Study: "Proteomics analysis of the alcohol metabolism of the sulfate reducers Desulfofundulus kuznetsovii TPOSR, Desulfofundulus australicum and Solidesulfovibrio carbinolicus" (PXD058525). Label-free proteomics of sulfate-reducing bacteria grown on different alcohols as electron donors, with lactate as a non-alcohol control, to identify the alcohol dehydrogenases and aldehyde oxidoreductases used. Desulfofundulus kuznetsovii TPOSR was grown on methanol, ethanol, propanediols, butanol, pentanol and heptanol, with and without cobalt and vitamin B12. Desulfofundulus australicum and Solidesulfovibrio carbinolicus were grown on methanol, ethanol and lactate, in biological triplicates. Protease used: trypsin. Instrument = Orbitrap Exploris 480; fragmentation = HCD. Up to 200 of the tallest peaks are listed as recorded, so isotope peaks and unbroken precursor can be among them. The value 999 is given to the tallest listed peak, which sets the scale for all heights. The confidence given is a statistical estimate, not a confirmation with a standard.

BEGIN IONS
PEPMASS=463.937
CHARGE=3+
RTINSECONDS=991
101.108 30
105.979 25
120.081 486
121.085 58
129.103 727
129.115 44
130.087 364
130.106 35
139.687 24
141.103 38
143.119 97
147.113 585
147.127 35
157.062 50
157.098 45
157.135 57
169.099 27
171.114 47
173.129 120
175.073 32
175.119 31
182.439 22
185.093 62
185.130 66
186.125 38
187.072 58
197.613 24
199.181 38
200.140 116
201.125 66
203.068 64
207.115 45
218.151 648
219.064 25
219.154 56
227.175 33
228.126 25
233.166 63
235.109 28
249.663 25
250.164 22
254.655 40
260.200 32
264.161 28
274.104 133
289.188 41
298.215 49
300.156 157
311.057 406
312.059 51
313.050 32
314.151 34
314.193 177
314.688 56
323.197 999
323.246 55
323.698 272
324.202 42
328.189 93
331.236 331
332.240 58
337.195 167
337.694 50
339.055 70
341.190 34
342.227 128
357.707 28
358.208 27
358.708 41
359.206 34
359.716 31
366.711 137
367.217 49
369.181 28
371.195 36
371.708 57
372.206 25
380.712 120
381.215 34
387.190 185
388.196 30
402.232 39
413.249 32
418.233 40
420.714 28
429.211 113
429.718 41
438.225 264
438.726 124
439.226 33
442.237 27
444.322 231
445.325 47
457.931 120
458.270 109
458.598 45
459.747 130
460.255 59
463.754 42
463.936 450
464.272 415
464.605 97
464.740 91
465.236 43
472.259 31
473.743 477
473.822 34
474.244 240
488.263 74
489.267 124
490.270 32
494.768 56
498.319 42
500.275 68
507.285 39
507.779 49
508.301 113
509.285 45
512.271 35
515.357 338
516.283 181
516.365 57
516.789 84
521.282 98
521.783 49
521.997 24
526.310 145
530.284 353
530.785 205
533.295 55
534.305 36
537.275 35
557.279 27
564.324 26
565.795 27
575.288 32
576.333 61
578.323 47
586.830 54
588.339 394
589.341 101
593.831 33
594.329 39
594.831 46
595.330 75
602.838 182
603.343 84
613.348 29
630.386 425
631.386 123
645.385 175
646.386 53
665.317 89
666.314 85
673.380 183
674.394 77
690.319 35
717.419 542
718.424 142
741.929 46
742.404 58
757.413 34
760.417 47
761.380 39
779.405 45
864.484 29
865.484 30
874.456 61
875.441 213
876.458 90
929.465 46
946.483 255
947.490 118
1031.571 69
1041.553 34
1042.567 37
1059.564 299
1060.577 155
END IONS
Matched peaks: 147.113 y1 +K, 218.151 y2 +A, 331.236 y3 +I, 444.322 y4 +L, 515.357 y5 +A, 630.386 y6 +D, 717.419 y7 +S, 864.484 y8 +F, 602.838 y11++ +RPS, 402.232 y11+++, 186.125 b2 +GK, 342.227 b3 +R, 526.310 b5 +PS, 673.380 b6 +F, 337.195 b6++, 760.417 b7 +S, 380.712 b7++, 875.441 b8 +D, 438.225 b8++, 946.483 b9 +A, 473.743 b9++, 1059.564 b10 +L, 530.284 b10++, 586.830 b11++ +I, 129.103 y1-H2O, 130.087 y1-NH3, 200.140 y2-H2O, 201.125 y2-NH3, 516.283 y10-NH3++, 593.831 y11-H2O++, 594.329 y11-NH3++, 169.099 b2-NH3, 508.301 b5-H2O, 509.285 b5-NH3, 254.655 b5-H2O++, 328.189 b6-H2O++, 742.404 b7-H2O, 371.708 b7-H2O++, 1041.553 b10-H2O, 521.282 b10-H2O++, 578.323 b11-NH3++, 498.319 a5, 645.385 a6, 1031.571 a10, 457.931 parent-H2O+++, 463.936 parent+++, 157.098 int(PS-CO), 157.135 int(AL-CO), 175.073 int(SD-CO), 185.093 int(PS), 185.130 int(AL), 187.072 int(DA), 199.181 int(LI-CO), 203.068 int(SD), 207.115 int(SF-CO), 227.175 int(LI), 235.109 int(SF), 274.104 int(SDA), 298.215 int(ALI), 300.156 int(DAL), 387.190 int(SDAL), 488.263 int(RPSF), 101.108 imm(K), 120.081 imm(F), 129.115 imm(R), 121.085 imm(F) isotope, 130.106 y1-H2O isotope, 219.154 y2 isotope, 332.240 y3 isotope, 337.694 b6++ isotope, 372.206 b7-H2O++ isotope, 381.215 b7++ isotope, 388.196 int(SDAL) isotope, 438.726 b8++ isotope, 439.226 b8++ 2nd isotope, 445.325 y4 isotope, 464.272 parent+++ isotope, 464.605 parent+++ 2nd isotope, 474.244 b9++ isotope, 516.365 y5 isotope, 516.789 y10-NH3++ isotope, 521.783 b10-H2O++ isotope, 530.785 b10++ isotope, 594.831 y11-NH3++ isotope, 603.343 y11++ isotope, 631.386 y6 isotope, 646.386 a6 isotope, 718.424 y7 isotope, 865.484 y8 isotope, 947.490 b9 isotope, 1060.577 b10 isotope
Hits:
#1 GKRPSFSDALIAK (0.99)
Formula: C62H104N18O18 | Theoretical neutral mass: 1388.7776 Da | Intensity explained: 68% | Bonds covered: 10 of 12 | Protein: indole-3-glycerol-phosphate synthase (C3Y92_17765, A0A4V0YR91) | Residues: 31-43 | Measured neutral mass: 1388.789 Da | Stretches of unproven order: G1-K2, P4-S5